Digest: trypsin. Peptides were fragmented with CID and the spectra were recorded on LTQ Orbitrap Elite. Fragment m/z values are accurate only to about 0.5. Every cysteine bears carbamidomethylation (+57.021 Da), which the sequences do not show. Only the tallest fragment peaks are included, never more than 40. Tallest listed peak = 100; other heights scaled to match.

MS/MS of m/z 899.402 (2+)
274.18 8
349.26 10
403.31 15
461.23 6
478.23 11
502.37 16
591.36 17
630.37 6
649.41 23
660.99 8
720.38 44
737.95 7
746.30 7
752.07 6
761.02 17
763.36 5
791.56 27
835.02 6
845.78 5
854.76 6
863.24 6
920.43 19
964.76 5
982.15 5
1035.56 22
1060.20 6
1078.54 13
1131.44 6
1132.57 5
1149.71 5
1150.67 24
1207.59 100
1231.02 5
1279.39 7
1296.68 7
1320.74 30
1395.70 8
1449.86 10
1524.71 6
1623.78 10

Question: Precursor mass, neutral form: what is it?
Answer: Applying (m/z − 1.00728) × 2 yields 1796.789 Da.

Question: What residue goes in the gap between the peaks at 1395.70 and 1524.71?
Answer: The spacing comes out at 129.01. That corresponds to glutamate (E), residue mass 129.04.

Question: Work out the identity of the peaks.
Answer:
  274.18 y(2)
  403.31 y(3)
  502.37 y(4)
  649.41 y(5)
  720.38 y(6)
  791.56 y(7)
  920.43 y(8)
  1035.56 y(9)
  1150.67 y(10)
  1207.59 y(11)
  1320.74 y(12)
  660.99 y(12)++
  1449.86 y(13)
  761.02 y(14)++
  349.26 b(3)
  478.23 b(4)
  591.36 b(5)
  763.36 b(7)
  1078.54 b(10)
  1149.71 b(11)
  1296.68 b(12)
  1395.70 b(13)
  1524.71 b(14)
  1623.78 b(15)
  752.07 y(14)-H2O++
  461.23 b(4)-NH3
  630.37 b(6)-H2O
  746.30 b(7)-NH3
  1131.44 b(11)-H2O

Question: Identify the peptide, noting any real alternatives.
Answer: {"NYAELGDDEAAM(+15.99)VEVR": 0.99}